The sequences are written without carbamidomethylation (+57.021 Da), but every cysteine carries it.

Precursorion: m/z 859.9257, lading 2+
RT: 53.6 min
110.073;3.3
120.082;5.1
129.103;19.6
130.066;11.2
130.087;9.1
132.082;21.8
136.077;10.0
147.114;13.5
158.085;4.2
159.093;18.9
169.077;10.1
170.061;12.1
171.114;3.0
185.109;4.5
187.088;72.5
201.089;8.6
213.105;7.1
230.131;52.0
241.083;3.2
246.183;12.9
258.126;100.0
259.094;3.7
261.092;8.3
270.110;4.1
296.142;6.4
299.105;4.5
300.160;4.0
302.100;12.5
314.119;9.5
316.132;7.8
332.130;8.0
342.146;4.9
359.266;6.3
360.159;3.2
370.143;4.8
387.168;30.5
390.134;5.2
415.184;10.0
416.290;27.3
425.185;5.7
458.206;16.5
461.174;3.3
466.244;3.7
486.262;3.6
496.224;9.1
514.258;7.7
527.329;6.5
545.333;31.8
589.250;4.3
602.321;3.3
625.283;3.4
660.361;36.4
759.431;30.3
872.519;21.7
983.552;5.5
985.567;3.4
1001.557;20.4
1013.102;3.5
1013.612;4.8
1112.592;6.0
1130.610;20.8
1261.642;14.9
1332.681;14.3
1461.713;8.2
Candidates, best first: {"AWEAMEELVDEGLVK": "confident"}
Molecular formula: C76H119N17O26S
Error: +7.9 ppm
Share of listed intensity explained: 71%
Observed mass: 1717.837 Da
Residues whose order the peaks leave open: A1-W2
What each peak is: 129.10 y1-H2O; 130.09 y1-NH3; 147.11 y1; 159.09 W immonium; 171.11 internal-GL; 201.09 internal-EA; 230.13 a2; 241.08 internal-EE-H2O; 246.18 y2; 258.13 b2; 259.09 internal-EE; 261.09 internal-ME; 300.16 internal-EGL; 302.10 internal-DEG; 314.12 internal-EAM-H2O; 316.13 internal-WE; 332.13 internal-EAM; 359.27 y3; 387.17 b3; 390.13 internal-MEE; 415.18 internal-DEGL; 416.29 y4; 458.21 b4; 461.17 internal-EAME; 545.33 y5; 589.25 b5; 660.36 y6; 759.43 y7; 872.52 y8; 983.55 y9-H2O; 1001.56 y9; 1112.59 y10-H2O; 1130.61 y10; 1261.64 y11; 1332.68 y12; 1461.71 y13

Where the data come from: The sample is from Homo sapiens. The fragmentation method was HCD.